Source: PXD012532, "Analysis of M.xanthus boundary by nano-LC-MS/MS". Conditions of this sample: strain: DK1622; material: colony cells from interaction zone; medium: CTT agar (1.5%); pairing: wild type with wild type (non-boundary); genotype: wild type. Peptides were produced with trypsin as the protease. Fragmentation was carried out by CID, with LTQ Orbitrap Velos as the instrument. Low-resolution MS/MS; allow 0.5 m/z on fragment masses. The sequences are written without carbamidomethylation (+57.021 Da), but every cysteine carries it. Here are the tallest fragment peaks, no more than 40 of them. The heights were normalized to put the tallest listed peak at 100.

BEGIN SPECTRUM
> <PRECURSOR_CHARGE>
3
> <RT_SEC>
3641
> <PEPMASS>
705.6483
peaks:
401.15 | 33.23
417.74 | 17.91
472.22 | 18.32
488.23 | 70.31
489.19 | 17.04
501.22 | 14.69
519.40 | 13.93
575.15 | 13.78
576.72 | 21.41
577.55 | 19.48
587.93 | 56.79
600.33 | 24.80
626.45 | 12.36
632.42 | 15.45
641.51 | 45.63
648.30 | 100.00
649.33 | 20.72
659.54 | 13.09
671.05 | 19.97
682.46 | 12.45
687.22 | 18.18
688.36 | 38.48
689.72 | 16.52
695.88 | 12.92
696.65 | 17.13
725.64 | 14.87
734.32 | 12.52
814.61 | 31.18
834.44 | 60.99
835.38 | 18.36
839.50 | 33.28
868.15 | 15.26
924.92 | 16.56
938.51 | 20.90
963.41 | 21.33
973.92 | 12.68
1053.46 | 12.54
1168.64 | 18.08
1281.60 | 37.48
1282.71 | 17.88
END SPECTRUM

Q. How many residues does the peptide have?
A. Residue count: 18.

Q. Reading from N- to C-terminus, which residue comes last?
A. It is arginine (R).

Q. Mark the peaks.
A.
| m/z | ion |
|---|---|
| 401.15 | y3 |
| 488.23 | y4 |
| 648.30 | y5 |
| 834.44 | y6 |
| 417.74 | y6²⁺ |
| 963.41 | y7 |
| 689.72 | y11²⁺ |
| 839.50 | y13²⁺ |
| 868.15 | y14²⁺ |
| 973.92 | y16²⁺ |
| 519.40 | b10²⁺ |
| 576.72 | b11²⁺ |
| 1281.60 | b12 |
| 641.51 | b12²⁺ |
| 734.32 | b13²⁺ |
| 814.61 | b14²⁺ |
| 587.93 | y9-H2O²⁺ |
| 632.42 | b12-H2O²⁺ |
| 489.19 | y4 isotope |
| 649.33 | y5 isotope |
| 835.38 | y6 isotope |
| 1282.71 | b12 isotope |

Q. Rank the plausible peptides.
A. APVLGHYANNDEWCSPER - 0.99